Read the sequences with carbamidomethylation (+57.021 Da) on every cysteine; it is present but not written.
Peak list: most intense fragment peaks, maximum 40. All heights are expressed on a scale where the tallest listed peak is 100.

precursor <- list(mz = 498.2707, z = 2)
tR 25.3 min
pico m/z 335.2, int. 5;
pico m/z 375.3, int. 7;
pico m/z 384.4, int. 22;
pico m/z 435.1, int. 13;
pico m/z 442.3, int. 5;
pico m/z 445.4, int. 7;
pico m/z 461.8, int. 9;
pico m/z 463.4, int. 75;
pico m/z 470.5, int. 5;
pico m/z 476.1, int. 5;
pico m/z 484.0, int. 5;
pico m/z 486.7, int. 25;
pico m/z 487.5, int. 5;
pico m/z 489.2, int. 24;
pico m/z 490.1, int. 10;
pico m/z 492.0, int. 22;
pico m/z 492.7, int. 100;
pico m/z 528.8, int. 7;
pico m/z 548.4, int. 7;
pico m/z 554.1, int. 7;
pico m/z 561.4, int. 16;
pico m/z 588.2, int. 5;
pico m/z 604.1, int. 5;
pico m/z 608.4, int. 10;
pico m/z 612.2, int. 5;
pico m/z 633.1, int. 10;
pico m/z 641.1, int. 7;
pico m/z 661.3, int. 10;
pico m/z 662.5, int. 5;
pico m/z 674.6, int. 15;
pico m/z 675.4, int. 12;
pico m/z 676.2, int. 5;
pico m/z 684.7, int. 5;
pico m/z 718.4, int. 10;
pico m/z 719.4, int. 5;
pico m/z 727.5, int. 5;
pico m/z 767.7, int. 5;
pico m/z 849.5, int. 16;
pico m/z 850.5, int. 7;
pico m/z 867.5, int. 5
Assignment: RYDIIGMK, probability 99%
PTMs: none | Calculated mass: 994.5270 Da | Intensity explained: 21% | Bonds covered: 5 of 7 | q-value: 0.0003 | Measured neutral mass: 994.527 Da | Stretches of unproven order: R1-D3
Fragment assignments:
y3 335.2
y5 561.4
b3 435.1
b4 548.4
b5 661.3
b6 718.4
b7 849.5
prec-H2O++ 489.2
b6 13C 719.4
b7 13C 850.5

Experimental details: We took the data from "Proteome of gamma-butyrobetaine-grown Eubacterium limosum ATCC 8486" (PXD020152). In terms of species, the sample is from Eubacterium limosum. The sample: strain: ATCC 8486; genome: CP019962.1; material: cells; treatment: gamma-butyrobetaine as growth substrate; dose: 50 mM; medium: defined anaerobic low salt medium. Enzyme used for proteolysis: trypsin. Analysis was carried out on Orbitrap Fusion. Fragment tolerance: 0.5 m/z.